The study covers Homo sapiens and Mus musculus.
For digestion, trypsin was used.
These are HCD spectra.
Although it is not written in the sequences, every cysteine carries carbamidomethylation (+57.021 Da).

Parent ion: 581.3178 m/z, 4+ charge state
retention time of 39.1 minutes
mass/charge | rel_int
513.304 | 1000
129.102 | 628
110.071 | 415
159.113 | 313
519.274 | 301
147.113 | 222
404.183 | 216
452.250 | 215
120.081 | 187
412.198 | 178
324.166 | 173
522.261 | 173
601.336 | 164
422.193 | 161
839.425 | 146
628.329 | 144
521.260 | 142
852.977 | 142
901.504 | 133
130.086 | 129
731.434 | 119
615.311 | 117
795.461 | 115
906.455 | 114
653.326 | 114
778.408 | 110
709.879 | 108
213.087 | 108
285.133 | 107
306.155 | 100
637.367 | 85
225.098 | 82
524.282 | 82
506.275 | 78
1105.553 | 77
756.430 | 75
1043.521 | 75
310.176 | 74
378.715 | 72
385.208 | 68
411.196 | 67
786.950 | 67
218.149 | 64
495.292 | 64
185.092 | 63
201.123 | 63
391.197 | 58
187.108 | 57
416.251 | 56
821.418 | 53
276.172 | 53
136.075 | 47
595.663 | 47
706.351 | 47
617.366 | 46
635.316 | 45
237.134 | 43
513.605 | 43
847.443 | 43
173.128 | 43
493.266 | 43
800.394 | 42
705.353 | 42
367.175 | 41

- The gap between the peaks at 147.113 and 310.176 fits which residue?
  The residue mass of tyrosine (Y) is 163.063, which matches the gap of 163.063.

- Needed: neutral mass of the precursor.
  2321.242 Da, the result of (m/z minus 1.00728) times 4.

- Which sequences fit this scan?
  HFHVPDQGINIYRKPPIYK, probability 99%

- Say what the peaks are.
  110.071: imm(H) | 120.081: imm(F) | 129.102: y1-H2O | 130.086: y1-NH3 | 136.075: imm(Y) | 147.113: y1 | 285.133: b2 | 310.176: y2 | 367.175: b6^2+ | 391.197: int NIY | 404.183: b3-H2O | 422.193: b3 | 493.266: a4 | 521.260: b4 | 601.336: y15^3+ | 617.366: y5 | 731.434: y12^2+ | 786.950: y13-NH3^2+ | 795.461: y13^2+ | 852.977: y14^2+ | 901.504: y15^2+
Probably co-isolated: SVHSLISDFKDPPTAK, 3+, precursor 581.31. Ions: 187.108: b2 | 218.149: y2 | 324.166: b3 | 411.196: b4 | 416.251: y4 | 513.304: y5 | 524.282: b5 | 628.329: y6 | 637.367: b6 | 756.430: y7 | 839.425: b8 | 1105.553: y10